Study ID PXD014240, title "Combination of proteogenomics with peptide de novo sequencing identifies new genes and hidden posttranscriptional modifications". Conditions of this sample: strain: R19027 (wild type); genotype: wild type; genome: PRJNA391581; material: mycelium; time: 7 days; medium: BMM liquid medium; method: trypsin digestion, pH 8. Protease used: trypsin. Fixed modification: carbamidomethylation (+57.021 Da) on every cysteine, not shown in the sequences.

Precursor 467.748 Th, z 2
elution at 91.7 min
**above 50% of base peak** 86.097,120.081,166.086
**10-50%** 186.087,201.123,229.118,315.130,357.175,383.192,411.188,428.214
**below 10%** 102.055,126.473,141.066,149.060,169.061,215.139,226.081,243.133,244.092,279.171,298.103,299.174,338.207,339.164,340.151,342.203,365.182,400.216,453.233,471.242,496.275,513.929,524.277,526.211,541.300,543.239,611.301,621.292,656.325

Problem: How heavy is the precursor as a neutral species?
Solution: 933.481 Da, found by subtracting 1.00728 from the m/z and multiplying the difference by 2.

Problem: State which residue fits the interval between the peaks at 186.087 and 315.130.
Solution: A residue mass of 129.043, that of glutamate (E), matches the observed gap of 129.043.

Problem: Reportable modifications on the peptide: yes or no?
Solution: No.

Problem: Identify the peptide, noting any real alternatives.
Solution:
1. ANELLDIF [99%]

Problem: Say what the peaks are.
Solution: 86.097 (Imm-L/I), 102.055 (Imm-E), 120.081 (Imm-F), 166.086 (y1), 169.061 (b2-17), 186.087 (b2), 201.123 (internal-LD-28), 215.139 (internal-EL-28), 226.081 (internal-NE-18), 229.118 (internal-LD), 243.133 (internal-EL), 244.092 (internal-NE), 279.171 (y2), 298.103 (b3-17), 315.130 (b3), 339.164 (internal-NEL-18), 342.203 (internal-LLD), 357.175 (internal-NEL), 400.216 (a4), 411.188 (b4-17), 428.214 (b4), 471.242 (internal-ELLD), 524.277 (b5-17), 541.300 (b5), 656.325 (b6)

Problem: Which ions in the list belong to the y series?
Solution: y1 and y2.

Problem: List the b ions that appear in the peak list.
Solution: b2, b3, b4, b5 and b6.